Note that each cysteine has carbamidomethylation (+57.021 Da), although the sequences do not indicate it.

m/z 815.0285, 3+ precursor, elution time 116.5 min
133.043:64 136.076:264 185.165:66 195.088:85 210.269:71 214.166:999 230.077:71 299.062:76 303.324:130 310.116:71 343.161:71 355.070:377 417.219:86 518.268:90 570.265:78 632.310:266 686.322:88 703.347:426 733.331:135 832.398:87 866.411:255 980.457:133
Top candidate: GHDFLYVCLDNENYANTGGQR [almost certain]
PTMs: only the fixed ones; Chemical formula: C104H151N31O36S; Calculated monoisotopic mass: 2442.0659 Da; Matched intensity: 57%; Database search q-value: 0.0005; Protein match: PorB subunit of pyruvate:flavodoxin oxidoreductase (NAMH_0243, B9L7Q9); Protein positions: 130-150; Order not shown by the fragments: G1-H2, F4-L5, C8-E12, G18-R21
Peaks accounted for:
133.043 64 Imm-C(cam)
136.076 264 Imm-Y
185.165 66 none
195.088 85 b2
210.269 71 none
214.166 999 none
230.077 71 int(DN)
299.062 76 none
303.324 130 none
310.116 71 b3
343.161 71 int(LDN)
355.070 377 none
417.219 86 y4
518.268 90 y5
570.265 78 b5
632.310 266 y6
686.322 88 y7-NH3
703.347 426 y7
733.331 135 b6
832.398 87 b7
866.411 255 y8
980.457 133 y9

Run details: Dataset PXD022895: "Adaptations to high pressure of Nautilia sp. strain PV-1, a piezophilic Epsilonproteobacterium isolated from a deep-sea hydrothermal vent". The sample analysed here came from Nautilia sp. PV-1. Conditions of this sample: strain: PV-1; material: cells; genome: NZ_CP026530. Protease used: trypsin. The peptides were measured on Q Exactive HF.